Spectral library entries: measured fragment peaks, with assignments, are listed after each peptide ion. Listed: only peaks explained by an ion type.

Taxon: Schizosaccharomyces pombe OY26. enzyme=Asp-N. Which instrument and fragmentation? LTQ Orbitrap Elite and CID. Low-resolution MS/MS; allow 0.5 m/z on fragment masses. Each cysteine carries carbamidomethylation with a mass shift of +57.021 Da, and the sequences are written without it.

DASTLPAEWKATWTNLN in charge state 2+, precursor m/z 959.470
461.39 -- 8.2 y4
470.45 -- 13.7 b5-H2O
488.19 -- 9.3 b5
647.41 -- 15.7 y5
716.18 -- 26.3 y12++
767.38 -- 8.9 b8-H2O
819.36 -- 20.3 y7
866.67 -- 8.6 y15++
893.86 -- 100.0 b16++
1071.66 -- 13.4 a10
1133.75 -- 25.2 y9
1134.75 -- 22.0 y9 M+1
1170.67 -- 13.6 b11
1262.65 -- 8.1 y10
1271.73 -- 31.0 b12
1272.77 -- 24.4 b12 M+1
1412.74 -- 9.5 y12-H2O
1413.79 -- 24.6 y12-NH3
1414.90 -- 18.3 y12-NH3 M+1
1430.76 -- 88.9 y12
1431.85 -- 93.3 y12 M+1
1457.83 -- 25.6 b13
1458.79 -- 15.0 b13 M+1
Estimated confidence: 99%

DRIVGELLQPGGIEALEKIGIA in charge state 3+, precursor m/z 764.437
501.30 -- 7.4 y5
613.26 -- 19.0 y6-NH3
630.29 -- 5.6 y6
675.11 -- 12.4 b13++
697.47 -- 47.7 b20+++
735.15 -- 100.0 b21+++
783.44 -- 8.5 b7
814.36 -- 8.1 y8
831.76 -- 20.9 b16++
896.53 -- 15.1 b8
943.73 -- 6.8 y9
960.43 -- 24.0 b18++
1016.44 -- 17.8 b19++
1024.51 -- 15.9 b9
1044.92 -- 30.3 b20++
1267.66 -- 5.3 y13
Estimated confidence: 99%

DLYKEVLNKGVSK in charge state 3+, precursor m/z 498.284
201.08 -- 23.1 a2
229.07 -- 7.3 b2
234.11 -- 6.4 y2
390.28 -- 17.4 y4
391.25 -- 4.5 y4 M+1
423.03 -- 23.7 y8++
460.21 -- 32.9 y12+++
518.39 -- 7.8 y5
520.26 -- 5.5 b4
551.79 -- 34.4 y10++
632.46 -- 27.8 y6
633.29 -- 100.0 y11++
649.27 -- 4.7 b5
730.39 -- 4.0 b6-H2O
745.51 -- 4.9 y7
748.45 -- 10.8 b6
861.57 -- 4.5 b7
973.66 -- 4.6 y9
Estimated confidence: 99%

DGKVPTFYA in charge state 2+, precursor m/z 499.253
253.11 -- 25.2 y2
283.13 -- 11.7 b3-H2O
301.13 -- 11.1 b3
400.19 -- 35.2 y3 or b4
454.78 -- 100.0 b8++
598.31 -- 59.7 y5
599.34 -- 10.2 y5 M+1
697.37 -- 22.9 y6
698.30 -- 4.8 y6 M+1
727.44 -- 6.8 b7-H2O
745.42 -- 94.7 b7
746.46 -- 19.9 b7 M+1
908.46 -- 7.3 b8
Estimated confidence: 99%

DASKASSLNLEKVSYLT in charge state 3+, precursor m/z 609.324
706.94 -- 10.1 b14-H2O++
716.13 -- 41.8 b14++
760.53 -- 7.8 b8
797.71 -- 64.6 b15++
839.52 -- 5.3 y7
854.24 -- 100.0 b16++
874.45 -- 6.0 b9
Estimated confidence: 99%